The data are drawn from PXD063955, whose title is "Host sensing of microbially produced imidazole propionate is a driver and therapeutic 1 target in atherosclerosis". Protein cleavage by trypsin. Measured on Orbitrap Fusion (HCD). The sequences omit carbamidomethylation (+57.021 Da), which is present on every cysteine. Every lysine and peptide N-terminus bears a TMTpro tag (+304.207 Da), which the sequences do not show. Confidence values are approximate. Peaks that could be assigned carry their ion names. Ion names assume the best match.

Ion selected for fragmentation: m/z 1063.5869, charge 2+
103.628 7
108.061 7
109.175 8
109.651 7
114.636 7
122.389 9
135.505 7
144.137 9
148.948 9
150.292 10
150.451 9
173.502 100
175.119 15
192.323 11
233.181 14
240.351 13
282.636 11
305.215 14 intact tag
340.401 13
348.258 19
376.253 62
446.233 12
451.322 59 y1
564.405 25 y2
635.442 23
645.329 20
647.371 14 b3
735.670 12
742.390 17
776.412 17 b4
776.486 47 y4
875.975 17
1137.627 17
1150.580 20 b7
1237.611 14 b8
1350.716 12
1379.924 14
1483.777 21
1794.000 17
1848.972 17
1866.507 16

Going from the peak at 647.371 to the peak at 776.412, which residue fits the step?
The gap comes to 129.041. The residue that fits is glutamate (E), residue mass 129.043.

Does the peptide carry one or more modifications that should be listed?
No, nothing to report.

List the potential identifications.
1) QDVETCLSIPDIK | confident, 99%

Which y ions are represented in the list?
y1, y2 and y4.